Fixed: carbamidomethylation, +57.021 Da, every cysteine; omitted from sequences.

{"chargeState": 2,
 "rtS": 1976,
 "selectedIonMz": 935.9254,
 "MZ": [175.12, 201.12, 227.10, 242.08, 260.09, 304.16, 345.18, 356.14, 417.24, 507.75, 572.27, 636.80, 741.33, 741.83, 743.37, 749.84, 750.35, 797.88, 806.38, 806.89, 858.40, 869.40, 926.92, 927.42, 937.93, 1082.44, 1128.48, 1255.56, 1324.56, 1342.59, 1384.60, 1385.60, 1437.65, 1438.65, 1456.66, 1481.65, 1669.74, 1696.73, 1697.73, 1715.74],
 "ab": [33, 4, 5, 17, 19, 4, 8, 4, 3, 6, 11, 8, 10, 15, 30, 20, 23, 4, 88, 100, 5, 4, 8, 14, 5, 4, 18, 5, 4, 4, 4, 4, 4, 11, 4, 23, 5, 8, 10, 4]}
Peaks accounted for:
* 806.89 = y12^2+ iso1
* 806.38 = y12^2+
* 175.12 = y1
* 743.37 = y5
* 750.35 = y11^2+ iso1
* 1481.65 = y11-NH3
* 749.84 = y11^2+
* 260.09 = b3
* 1128.48 = b10
* 242.08 = b3-H2O
* 741.83 = y11-NH3^2+ iso1
* 927.42 = parent-NH3^2+
* 572.27 = y8^2+
* 741.33 = y11-NH3^2+
* 1697.73 = b14 iso1
* 926.92 = parent-H2O^2+
* 636.80 = y9^2+
* 1696.73 = b14
* 507.75 = y7^2+
* 1255.56 = y9-NH3
* 858.40 = y6
* 227.10 = int PE
* 1385.60 = y10-NH3 iso1
* 1384.60 = y10-NH3
* 797.88 = y12-NH3^2+
* 304.16 = y2
* 356.14 = int PEE
* 417.24 = y3
Top candidate: GSDIPEEERDYYLER
Conf.: 99%
Next best: -
Error: -1.0 ppm
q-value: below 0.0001
Source protein: succinate dehydrogenase (sdhA, A0A0S3UKA6)
Position in protein: 314-328
Neutral mass: 1869.836 Da
Residues the ladder does not order: G1-D3, P5-E6

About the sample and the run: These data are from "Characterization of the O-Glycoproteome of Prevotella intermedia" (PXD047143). Biological source: Prevotella intermedia ATCC 25611 = DSM 20706. Recorded for this sample: strain: ATCC 25611. enzyme=trypsin. MS/MS acquired on Orbitrap Fusion Lumos.